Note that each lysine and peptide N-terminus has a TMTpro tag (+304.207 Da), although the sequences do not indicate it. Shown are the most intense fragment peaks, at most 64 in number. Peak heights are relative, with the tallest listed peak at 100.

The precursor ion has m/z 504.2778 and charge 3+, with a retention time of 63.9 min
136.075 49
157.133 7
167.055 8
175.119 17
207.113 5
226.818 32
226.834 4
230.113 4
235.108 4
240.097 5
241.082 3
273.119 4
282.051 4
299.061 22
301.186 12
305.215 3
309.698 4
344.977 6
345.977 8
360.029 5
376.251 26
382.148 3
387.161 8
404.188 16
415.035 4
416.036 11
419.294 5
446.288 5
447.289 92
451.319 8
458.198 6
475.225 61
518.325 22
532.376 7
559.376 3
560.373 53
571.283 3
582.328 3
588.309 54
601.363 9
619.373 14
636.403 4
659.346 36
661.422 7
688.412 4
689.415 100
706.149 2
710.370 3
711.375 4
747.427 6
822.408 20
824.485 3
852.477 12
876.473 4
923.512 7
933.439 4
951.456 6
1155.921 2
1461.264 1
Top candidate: AAIEYAIANDR (99%)
Formula: C60[13C]7H108N16[15N]2O21
Calculated monoisotopic mass: 1509.8112 Da
Error: +0.2 ppm
Intensity explained: 72%
Bond coverage: 9 of 10
Order not fixed by the main ion series: N9-D10
Peak assignments: 689.415 -> b4 | 447.289 -> b2 | 475.225 -> y4 | 588.309 -> y5 | 560.373 -> b3 | 136.075 -> immonium Y | 659.346 -> y6 | 376.251 -> b1 | 822.408 -> y7 | 175.119 -> y1 | 404.188 -> y3 | 852.477 -> b5 | 387.161 -> y3-NH3 | 661.422 -> a4 | 532.376 -> a3 | 923.512 -> b6 | 458.198 -> y4-NH3 | 951.456 -> y8 | 419.294 -> a2 | 207.113 -> int. YA-CO | 235.108 -> int. YA | 273.119 -> y2-NH3 | 933.439 -> y8-H2O | 305.215 -> tag ion | 571.283 -> y5-NH3 | 824.485 -> a5

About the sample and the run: The peptides come from proteins digested with trypsin. Acquisition was done on Orbitrap Fusion Lumos.